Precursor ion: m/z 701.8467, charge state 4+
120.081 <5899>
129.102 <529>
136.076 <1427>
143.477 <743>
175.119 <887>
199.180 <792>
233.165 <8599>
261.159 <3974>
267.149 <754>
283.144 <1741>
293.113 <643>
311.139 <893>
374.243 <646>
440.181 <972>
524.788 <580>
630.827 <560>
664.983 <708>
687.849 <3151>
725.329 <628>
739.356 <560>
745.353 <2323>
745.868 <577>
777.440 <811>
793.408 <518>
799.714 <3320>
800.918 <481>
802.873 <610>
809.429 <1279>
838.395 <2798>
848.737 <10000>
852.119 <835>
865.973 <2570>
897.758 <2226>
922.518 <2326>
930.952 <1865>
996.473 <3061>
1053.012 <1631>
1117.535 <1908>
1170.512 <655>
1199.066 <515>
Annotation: {"848.737": "y20+++", "233.165": "a2", "120.081": "F immonium", "261.159": "b2", "799.714": "y19+++", "687.849": "y11++", "996.473": "y16++", "838.395": "y14++", "897.758": "y21+++", "1117.535": "y18++", "930.952": "y15++", "283.144": "internal FY-CO", "1053.012": "y17++", "136.076": "Y immonium", "440.181": "internal FYE", "311.139": "internal FY", "175.119": "y1", "777.440": "y6", "293.113": "internal YE", "802.873": "y13++", "524.788": "y8++", "630.827": "y10++", "1199.066": "y19++"}
Assignment: LFFYEIMK(+57.02)ADDNPDRDWFGVIR (90%)
Modified residues: carbamidomethylation on K8; Formula: C130H186N32O36S; Theoretical neutral mass: 2803.3428 Da; Mass error: +5.3 ppm; Backbone bonds with an ion: 14 of 21; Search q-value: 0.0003; Species: Caenorhabditis elegans

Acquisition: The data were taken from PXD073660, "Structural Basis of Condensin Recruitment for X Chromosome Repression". In terms of species, the sample is from Caenorhabditis elegans. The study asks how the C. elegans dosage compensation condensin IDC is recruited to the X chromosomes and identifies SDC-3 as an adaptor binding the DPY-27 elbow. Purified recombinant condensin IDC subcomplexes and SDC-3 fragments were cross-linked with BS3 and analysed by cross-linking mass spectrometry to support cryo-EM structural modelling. Experimental condition: treatment: BS3 cross-linking; dose: 0.5 mM BS3; extract: in-gel trypsin digest of cross-linked bands. For digestion, trypsin was used. Data acquired on Orbitrap Ascend.